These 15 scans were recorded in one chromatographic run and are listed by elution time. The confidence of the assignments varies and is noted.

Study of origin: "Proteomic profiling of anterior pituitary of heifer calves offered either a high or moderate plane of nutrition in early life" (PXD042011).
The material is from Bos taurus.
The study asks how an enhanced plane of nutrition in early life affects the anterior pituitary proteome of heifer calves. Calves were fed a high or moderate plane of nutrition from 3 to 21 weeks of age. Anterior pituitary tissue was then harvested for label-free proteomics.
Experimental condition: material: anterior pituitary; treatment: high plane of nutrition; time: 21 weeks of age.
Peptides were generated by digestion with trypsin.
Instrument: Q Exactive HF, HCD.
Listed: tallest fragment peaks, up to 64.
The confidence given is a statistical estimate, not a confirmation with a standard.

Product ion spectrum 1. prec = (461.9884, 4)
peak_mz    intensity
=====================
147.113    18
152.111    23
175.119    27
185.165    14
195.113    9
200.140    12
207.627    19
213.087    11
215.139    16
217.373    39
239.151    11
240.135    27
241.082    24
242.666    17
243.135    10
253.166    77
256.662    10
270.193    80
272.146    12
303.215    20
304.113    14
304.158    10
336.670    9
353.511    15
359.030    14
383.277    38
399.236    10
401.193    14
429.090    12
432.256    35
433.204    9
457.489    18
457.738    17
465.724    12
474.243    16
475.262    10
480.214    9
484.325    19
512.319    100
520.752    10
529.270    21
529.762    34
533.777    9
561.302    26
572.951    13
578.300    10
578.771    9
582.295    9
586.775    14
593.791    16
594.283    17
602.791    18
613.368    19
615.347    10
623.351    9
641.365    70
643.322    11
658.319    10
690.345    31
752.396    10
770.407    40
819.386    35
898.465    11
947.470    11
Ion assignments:
819.39	y(8)
947.47	y(9) +K
474.24	y(9)++
602.79	y(11)++ +EQ
215.14	b(2) +TL
641.37	b(6)
770.41	b(7) +E
898.47	b(8) +Q
304.11	y(3)-NH3
465.72	y(9)-NH3++
529.27	y(10)-H2O++
529.76	y(10)-NH3++
593.79	y(11)-H2O++
594.28	y(11)-NH3++
623.35	b(6)-H2O
752.40	b(7)-H2O
613.37	a(6)
457.49	p-H2O++++
457.74	p-NH3++++
Proposed sequence: TLQGQLEQKAQELGSSQ - likely, 65%

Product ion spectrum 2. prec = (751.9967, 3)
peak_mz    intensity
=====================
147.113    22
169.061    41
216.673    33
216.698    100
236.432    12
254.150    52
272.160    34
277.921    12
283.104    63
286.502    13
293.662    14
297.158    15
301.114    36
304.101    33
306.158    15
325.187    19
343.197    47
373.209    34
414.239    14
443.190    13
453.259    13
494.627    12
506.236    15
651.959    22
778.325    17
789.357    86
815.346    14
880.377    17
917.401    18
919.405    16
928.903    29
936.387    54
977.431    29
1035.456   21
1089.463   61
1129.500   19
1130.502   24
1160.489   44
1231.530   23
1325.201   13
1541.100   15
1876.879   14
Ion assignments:
147.11	y(1) +K
778.33	y(7)
936.39	y(9) +GT
1035.46	y(10) +V
880.38	y(16)++
928.90	y(17)++ +P
977.43	y(18)++ +P
651.96	y(18)+++
301.11	b(3) +EGN
169.06	b(2)-H2O
283.10	b(3)-H2O
815.35	b(16)-H2O++
Proposed sequence: EGNPPLEEESHVGTGNSDEEK - very likely, 90%
Molecular formula: C91H140N26O41; Cleavages seen: 7 of 20; Protein: Secretogranin-1 (CHGB, P23389); Residues: 279-299; Species: Bos taurus

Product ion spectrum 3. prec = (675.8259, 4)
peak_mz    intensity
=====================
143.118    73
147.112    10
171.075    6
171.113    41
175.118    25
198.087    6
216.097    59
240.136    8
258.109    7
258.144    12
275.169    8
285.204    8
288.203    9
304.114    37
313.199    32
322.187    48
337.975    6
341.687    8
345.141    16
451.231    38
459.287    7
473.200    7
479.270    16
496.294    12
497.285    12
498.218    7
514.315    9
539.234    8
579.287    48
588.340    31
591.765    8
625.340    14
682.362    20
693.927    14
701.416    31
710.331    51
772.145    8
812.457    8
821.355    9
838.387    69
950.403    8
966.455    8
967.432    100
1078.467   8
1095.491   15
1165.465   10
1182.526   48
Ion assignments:
147.11	y(1) +K
459.29	y(4) +QAL
588.34	y(5) +E
701.42	y(6) +I
966.46	y(16)++
313.20	b(2) +[Carbamidomethyl]-RV
497.29	b(4) +PS
625.34	b(5) +Q
682.36	b(6) +G
341.69	b(6)++
812.46	y(7)-NH3
479.27	b(4)-H2O
240.14	b(4)-H2O++
285.20	a(2)
Proposed sequence: [Carbamidomethyl]-RVPSQGSTEDDRQDENQIEQALK - toss-up, 40%

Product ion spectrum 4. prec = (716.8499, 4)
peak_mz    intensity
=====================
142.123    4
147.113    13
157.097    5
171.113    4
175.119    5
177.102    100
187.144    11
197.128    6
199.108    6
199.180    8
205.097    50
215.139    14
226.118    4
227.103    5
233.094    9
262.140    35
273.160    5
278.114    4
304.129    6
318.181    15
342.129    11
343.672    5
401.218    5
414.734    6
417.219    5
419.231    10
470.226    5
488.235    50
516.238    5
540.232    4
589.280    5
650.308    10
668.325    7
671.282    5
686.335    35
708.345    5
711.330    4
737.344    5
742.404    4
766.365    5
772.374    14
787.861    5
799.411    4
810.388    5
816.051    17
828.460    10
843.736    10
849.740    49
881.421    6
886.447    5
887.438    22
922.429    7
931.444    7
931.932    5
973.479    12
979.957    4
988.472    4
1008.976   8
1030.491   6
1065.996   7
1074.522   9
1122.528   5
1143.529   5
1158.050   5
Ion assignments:
147.11	y(1) +K
262.14	y(2) +D
215.14	b(2) +TL
973.48	b(8)
1030.49	b(9) +G
931.44	b(16)++
197.13	b(2)-H2O
922.43	b(16)-H2O++
187.14	a(2)
Proposed sequence: TLEIEAC[Carbamidomethyl]RGM[Oxidation]NEALEKQLQELEDK with an M+1 precursor - toss-up, 55%

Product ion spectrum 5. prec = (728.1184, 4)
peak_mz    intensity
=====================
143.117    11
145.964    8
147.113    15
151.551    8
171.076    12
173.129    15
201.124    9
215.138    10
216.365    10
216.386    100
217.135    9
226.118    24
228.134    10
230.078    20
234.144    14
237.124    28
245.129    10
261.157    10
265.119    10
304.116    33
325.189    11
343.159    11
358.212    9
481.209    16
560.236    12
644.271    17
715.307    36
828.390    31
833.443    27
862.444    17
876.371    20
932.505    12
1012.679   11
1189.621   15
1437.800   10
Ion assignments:
147.11	y(1) +K
234.14	y(2) +S
481.21	y(4) +C[Carbamidomethyl]S
644.27	y(5) +Y
715.31	y(6) +A
828.39	y(7) +L
560.24	b(5)
862.44	b(18)++
358.21	int. PFL
Proposed sequence: NNHGHIVTVASAAGHTGVPFLLAYC[Carbamidomethyl]SSK with an M+1 precursor - very likely, 90%
Molecular formula: C128H198N38O38S; Cleavages seen: 8 of 27; Protein: Estradiol 17-beta-dehydrogenase 11 (HSD17B11, Q2KIS5); Residues: 178-205; Species: Bos taurus

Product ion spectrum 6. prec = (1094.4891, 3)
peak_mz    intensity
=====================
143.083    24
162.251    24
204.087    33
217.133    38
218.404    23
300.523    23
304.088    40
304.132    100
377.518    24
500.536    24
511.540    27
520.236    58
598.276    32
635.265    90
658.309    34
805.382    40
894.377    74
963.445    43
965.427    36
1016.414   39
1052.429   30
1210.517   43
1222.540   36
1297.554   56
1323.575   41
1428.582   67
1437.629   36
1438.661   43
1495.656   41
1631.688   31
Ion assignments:
520.24	y(5)
635.27	y(6) +N[Deamidated]
894.38	y(9) +STA
965.43	y(10) +A
1052.43	y(11) +S
1210.52	y(13) +GT
1297.55	y(14) +S
1428.58	y(15) +M
658.31	b(6)
805.38	b(7) +F
963.45	b(9) +SA
1222.54	b(11) +C[Carbamidomethyl]V
1323.58	b(12) +T
1437.63	b(13) +N
Proposed sequence: RGSDELFSAC[Carbamidomethyl]VTNGPFIMSGTSASTAN[Deamidated]GNDSK with an M+2 precursor - very likely, 90%
Molecular formula: C134H211N39O53S2; Cleavages seen: 14 of 31; Protein: Polypyrimidine tract-binding protein 1 (PTBP1, Q8WN55); Residues: 14-45; Species: Bos taurus

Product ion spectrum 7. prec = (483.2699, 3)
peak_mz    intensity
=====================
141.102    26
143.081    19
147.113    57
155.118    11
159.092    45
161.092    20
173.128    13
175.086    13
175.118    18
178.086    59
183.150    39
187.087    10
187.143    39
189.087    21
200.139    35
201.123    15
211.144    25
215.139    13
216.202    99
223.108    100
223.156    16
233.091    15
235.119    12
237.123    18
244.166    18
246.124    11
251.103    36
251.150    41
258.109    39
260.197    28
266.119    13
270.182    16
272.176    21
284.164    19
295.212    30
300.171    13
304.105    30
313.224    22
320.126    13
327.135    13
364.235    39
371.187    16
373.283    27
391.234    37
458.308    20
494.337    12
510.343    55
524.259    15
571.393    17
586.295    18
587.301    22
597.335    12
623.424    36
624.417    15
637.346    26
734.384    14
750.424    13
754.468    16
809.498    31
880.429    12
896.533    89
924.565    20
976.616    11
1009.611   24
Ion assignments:
147.11	y(1) +K
260.20	y(2) +L
373.28	y(3) +L
187.14	y(3)++
510.34	y(4) +H
623.42	y(5) +I
809.50	y(6) +W
896.53	y(7) +S
1009.61	y(8) +L
251.10	b(2) +YS
233.09	b(2)-H2O
320.13	b(3)-H2O
223.11	a(2)
364.24	int. IHL
524.26	int. SWIH
159.09	imm W
Proposed sequence: YSSTLSWIHLLK - near certain, 99%
Molecular formula: C69H106N16O18; Cleavages seen: 9 of 11; Protein: TBC1 domain family member 23 (TBC1D23, A0AAA9SG84); Residues: 187-198; Species: Bos taurus

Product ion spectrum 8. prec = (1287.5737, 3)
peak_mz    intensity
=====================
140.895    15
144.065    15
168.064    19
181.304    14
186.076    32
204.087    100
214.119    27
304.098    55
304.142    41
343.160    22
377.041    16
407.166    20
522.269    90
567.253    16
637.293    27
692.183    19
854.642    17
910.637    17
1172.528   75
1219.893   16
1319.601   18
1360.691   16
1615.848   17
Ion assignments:
522.27	y(4)
637.29	y(5) +D
1172.53	y(9)
1319.60	y(10) +F
214.12	b(2) +NV
343.16	b(3) +E
Proposed sequence: NVEVTPEGEEQESLLQSDQPDSEFPFQYDPSYR with an M+1 precursor - toss-up, 60%

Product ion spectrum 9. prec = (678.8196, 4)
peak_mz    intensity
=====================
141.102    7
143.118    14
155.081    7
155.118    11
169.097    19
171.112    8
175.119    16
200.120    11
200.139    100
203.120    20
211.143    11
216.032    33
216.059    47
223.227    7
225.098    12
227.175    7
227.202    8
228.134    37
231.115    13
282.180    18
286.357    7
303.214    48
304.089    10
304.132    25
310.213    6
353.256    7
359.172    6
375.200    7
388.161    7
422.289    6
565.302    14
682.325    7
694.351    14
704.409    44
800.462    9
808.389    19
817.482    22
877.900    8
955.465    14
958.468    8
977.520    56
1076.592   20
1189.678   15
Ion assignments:
175.12	y(1) +R
303.21	y(2) +K
565.30	y(4) +FD
694.35	y(5) +E
808.39	y(6) +N
955.47	y(7) +F
877.90	y(14)++
228.13	b(2) +[Carbamidomethyl]-AV
359.17	b(3) +M
682.33	b(6) +VSH
958.47	b(8) +YI
200.14	a(2)
388.16	int. SHY
Proposed sequence: [Carbamidomethyl]-AVMVSHYIHDLSSEMFNEFDKR - long shot, 35%

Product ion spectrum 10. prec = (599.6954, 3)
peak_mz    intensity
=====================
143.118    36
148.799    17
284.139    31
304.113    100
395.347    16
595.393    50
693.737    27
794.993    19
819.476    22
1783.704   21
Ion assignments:
595.39	y(5)
819.48	b(7)
Proposed sequence: IRDHLALPWVPPLLR with an M+1 precursor - toss-up, 60%

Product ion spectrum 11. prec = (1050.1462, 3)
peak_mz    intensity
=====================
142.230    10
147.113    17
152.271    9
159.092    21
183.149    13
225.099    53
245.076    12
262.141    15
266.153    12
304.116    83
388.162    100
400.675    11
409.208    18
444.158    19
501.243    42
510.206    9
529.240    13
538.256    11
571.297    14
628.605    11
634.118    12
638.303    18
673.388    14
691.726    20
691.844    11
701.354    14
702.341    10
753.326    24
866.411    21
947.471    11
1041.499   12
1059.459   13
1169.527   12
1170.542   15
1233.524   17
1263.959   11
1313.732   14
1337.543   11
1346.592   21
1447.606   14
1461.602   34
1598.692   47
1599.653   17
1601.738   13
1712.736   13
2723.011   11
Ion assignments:
147.11	y(1) +K
262.14	y(2) +D
409.21	y(3) +F
538.26	y(4) +E
1059.46	y(8)
1233.52	y(10) +SS
1346.59	y(11) +L
1461.60	y(12) +D
1598.69	y(13) +H
304.12	int. SSE
388.16	int. SHY
529.24	int. YIHD
Proposed sequence: DLFDRAVMVSHYIHDLSSEMFNEFDK with an M+3 precursor - very likely, 85%; else DLFDRAVMVSHYIHDLSSEMFN[Deamidated]EFDK with an M+2 precursor - long shot, 5%
Deamidation and a 13C precursor both add about 1 Da.
Molecular formula: C140H205N35O44S2; Cleavages seen: 9 of 25

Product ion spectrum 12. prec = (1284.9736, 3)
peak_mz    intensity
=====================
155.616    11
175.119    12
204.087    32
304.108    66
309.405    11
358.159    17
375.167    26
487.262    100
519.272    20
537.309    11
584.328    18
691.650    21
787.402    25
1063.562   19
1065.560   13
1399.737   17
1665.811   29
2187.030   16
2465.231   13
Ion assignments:
175.12	y(1) +R
487.26	y(4) +PNT
787.40	y(7) +NSV
1063.56	y(9) +YI
1665.81	y(14)
358.16	b(3) +ELD
584.33	b(5) +IL
1399.74	b(12)
375.17	int. PYN
Proposed sequence: ELDILLQDTTKEPSDLPYNPQETFYINSVPNTR with an M+2 precursor - very likely, 90%
Molecular formula: C171H264N42O59; Cleavages seen: 8 of 32; Protein: Charged multivesicular body protein 7 (CHMP7, A6H704); Residues: 383-415; Species: Bos taurus

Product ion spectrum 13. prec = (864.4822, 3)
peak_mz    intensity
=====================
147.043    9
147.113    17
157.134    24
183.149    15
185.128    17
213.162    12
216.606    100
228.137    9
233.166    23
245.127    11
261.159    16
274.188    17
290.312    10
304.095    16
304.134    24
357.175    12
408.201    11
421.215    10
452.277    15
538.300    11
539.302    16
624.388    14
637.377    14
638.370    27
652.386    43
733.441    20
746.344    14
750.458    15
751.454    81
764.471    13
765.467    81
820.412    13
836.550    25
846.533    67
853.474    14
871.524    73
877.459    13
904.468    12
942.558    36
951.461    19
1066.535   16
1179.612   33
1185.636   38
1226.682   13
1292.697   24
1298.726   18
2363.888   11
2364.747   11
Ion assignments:
147.11	y(1) +K
871.52	y(8)
942.56	y(9) +A
1185.64	y(11) +NE
1298.73	y(12) +L
1066.54	b(10)
1179.61	b(11) +L
1292.70	b(12) +L
538.30	b(5)-NH3
357.18	int. LNE
539.30	b(5)-NH3 iso1
Proposed sequence: LREVGYSGFGLLLNEAPVNTSLIK with an M+1 precursor - very likely, 90%
Molecular formula: C118H192N30O35; Cleavages seen: 7 of 23; Protein: Neurobeachin like 1 (NBEAL1, G3N3Y1); Residues: 1209-1232; Species: Bos taurus

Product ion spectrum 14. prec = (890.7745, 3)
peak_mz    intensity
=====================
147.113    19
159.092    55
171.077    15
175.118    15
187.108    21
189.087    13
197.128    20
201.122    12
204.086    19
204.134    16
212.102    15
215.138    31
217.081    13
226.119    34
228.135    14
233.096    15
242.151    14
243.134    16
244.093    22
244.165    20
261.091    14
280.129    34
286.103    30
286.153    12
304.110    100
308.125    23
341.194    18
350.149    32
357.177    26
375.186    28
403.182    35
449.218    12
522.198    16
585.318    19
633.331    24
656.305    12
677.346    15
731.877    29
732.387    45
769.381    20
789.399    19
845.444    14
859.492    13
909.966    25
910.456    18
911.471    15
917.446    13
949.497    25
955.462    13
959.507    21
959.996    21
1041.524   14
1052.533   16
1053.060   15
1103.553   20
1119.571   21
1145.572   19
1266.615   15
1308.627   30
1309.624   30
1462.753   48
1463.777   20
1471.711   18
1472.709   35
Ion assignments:
147.11	y(1) +K
204.13	y(2) +G
341.19	y(3) +H
585.32	y(5) +ML
732.39	y(6) +F
959.51	y(8) +NL
1145.57	y(10) +GE
1308.63	y(11) +Y
1471.71	y(12) +Y
243.13	b(2) +EL
187.11	y(2)-NH3
215.14	a(2)
357.18	int. ENL
159.09	imm W
1309.62	y(11) iso1
1472.71	y(12) iso1
Proposed sequence: ELPQGTSGQLWYYGENLFMLHGK with an M+2 precursor - very likely, 90%; else TSDVYWVLQDPVYEDLLSENRK with an M+1 precursor - long shot, 10%
Different peptides fit this precursor.
Molecular formula: C123H178N30O35S; Cleavages seen: 10 of 22; Protein: Nucleolar protein 11 (NOL11, Q3MHH2); Residues: 302-324; Species: Bos taurus

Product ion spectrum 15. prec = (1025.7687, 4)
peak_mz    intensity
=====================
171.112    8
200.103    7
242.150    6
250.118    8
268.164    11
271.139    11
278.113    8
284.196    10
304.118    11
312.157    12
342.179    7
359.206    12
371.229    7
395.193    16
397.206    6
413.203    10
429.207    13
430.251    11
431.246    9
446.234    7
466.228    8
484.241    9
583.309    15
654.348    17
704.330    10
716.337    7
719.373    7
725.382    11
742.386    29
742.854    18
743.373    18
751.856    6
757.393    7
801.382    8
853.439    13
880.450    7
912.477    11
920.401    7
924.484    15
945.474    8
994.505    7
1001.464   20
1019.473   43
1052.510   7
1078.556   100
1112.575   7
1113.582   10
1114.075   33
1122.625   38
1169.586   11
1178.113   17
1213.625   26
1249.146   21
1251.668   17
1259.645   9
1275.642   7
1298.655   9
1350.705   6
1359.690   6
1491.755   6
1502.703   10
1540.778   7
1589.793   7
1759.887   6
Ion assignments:
1359.69	y(12)
1589.79	y(14) +TE
1759.89	y(16) +GL
880.45	y(16)++
994.51	y(18)++ +VE
1078.56	y(20)++ +PA
719.37	y(20)+++
1114.08	y(21)++ +A
1178.11	y(22)++ +Q
1213.63	y(23)++ +A
1249.15	y(24)++ +A
1298.66	y(25)++ +V
1491.76	y(29)++
171.11	b(2) +GL
284.20	b(3) +L
371.23	b(4) +S
704.33	b(7) +DSM
920.40	b(9) +TD
1019.47	b(10) +V
1502.70	b(15)
1112.58	y(10)-NH3
1169.59	y(22)-NH3++
1001.46	b(10)-H2O
200.10	int. AQ
242.15	int. AVA
268.16	int. PAV
271.14	int. AAQ
312.16	int. DVP
342.18	int. AAQA
397.21	int. PAVE
413.20	int. TDVP
484.24	int. PVDTA
583.31	int. PVDTAV
1113.58	y(10)-NH3 iso1
Proposed sequence: GLLSDSMTDVPVDTAVAAQAPAVEGLTETEAEELRAELAK with an M+2 precursor - very likely, 90%
Molecular formula: C174H289N45O66S; Cleavages seen: 17 of 39; Protein: TPD52 like 2 (TPD52L2, A0A3Q1MQD7); Residues: 16-55; Species: Bos taurus